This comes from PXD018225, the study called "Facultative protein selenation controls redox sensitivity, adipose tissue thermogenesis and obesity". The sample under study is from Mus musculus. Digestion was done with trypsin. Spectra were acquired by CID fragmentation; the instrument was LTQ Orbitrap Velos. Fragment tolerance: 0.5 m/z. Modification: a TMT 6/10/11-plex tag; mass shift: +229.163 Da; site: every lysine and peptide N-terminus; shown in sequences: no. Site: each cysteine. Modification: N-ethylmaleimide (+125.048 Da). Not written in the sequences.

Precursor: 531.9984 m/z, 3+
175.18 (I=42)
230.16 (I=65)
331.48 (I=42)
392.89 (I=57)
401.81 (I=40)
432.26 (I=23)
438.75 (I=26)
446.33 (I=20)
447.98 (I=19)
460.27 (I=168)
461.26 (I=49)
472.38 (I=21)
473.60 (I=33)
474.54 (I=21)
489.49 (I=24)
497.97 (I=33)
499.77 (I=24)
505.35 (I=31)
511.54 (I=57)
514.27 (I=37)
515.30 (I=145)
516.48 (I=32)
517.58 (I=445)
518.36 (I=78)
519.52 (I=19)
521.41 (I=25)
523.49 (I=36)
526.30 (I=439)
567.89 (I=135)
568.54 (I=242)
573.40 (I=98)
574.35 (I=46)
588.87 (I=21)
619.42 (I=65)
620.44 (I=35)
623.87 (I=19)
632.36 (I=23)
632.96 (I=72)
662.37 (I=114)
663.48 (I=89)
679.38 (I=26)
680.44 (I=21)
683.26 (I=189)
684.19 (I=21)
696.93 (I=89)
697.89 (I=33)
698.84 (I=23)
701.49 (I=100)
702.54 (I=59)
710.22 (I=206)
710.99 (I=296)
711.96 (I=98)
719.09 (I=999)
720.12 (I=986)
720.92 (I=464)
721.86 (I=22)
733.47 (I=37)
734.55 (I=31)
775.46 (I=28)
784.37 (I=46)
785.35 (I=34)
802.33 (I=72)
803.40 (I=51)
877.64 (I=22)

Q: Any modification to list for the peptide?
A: No, nothing to report.

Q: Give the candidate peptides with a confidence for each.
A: TEIQTIFKR
Estimated confidence: 99%

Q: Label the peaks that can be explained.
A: y1 +R (175.18); y3 +FK (679.38); y6^2+ +QTI (511.54); y7^2+ +I (567.89); b2 +TE (460.27); b3 +I (573.40); b4 +Q (701.49); b5 +T (802.33); b8^2+ +IFK (710.22); y2-NH3 (515.30); y3-NH3 (662.37); a2 (432.26); prec-H2O^3+ (526.30); b2 iso1 (461.26); y2-NH3 iso1 (516.48); b3 iso1 (574.35); b4 iso1 (702.54)

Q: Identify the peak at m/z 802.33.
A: The signal at m/z 802.33 is annotated b5: the first 5 residues (TEIQT), charge 1+.

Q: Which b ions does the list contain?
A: b2, b3, b4, b5 and b8.